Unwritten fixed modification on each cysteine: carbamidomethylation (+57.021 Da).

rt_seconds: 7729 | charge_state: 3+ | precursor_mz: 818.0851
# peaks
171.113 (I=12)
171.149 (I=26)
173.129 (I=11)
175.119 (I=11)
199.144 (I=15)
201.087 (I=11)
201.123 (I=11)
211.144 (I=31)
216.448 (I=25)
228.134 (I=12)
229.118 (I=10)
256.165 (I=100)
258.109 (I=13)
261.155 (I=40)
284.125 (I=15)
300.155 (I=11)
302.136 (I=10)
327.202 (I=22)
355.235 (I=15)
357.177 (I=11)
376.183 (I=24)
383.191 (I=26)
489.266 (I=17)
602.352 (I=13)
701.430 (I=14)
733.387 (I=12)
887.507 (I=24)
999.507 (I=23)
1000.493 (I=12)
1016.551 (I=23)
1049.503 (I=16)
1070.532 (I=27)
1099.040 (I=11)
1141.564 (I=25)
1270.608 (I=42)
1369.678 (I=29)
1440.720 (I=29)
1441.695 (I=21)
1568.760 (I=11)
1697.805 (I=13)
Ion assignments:
m/z 171.11: internal VA
m/z 171.15: internal VV-CO
m/z 173.13: internal TV-CO
m/z 199.14: internal VV
m/z 201.09: internal AE
m/z 201.12: internal TV
m/z 229.12: internal VE
m/z 256.17: b3
m/z 258.11: internal EQ
m/z 261.16: y2
m/z 284.13: internal AET-H2O
m/z 300.16: internal VAE
m/z 302.14: internal AET
m/z 355.24: b4
m/z 357.18: internal VEQ
m/z 376.18: y3
m/z 489.27: y4
m/z 602.35: y5
m/z 733.39: y6
m/z 999.51: y8
m/z 1049.50: y19^2
m/z 1070.53: y9
m/z 1099.04: y20^2
m/z 1141.56: y10
m/z 1270.61: y11
m/z 1369.68: y12
m/z 1440.72: y13
m/z 1568.76: y14
m/z 1697.81: y15
Suggested sequence: GVVVAETVEQAVEAAHEMLLDNK (99%)
PTMs: none
Calculated monoisotopic mass: 2451.2315 Da
Precursor error: +0.8 ppm
Source protein: Phosphoribosylamine--glycine ligase (purD, A0AAX1K244)
Protein positions: 153-175
Species: Streptococcus mutans
Neutral mass: 2451.233 Da

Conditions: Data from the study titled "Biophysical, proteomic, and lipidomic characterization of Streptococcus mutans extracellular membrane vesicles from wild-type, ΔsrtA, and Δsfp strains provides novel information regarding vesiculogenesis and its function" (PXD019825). The sample was sourced from Streptococcus mutans serotype C. Recorded for this sample: material: cytoplasmic membrane; medium: Terleckyj defined medium; genotype: wild type. Enzymatic digestion was performed using trypsin. The mass spectrometer was Q Exactive HF.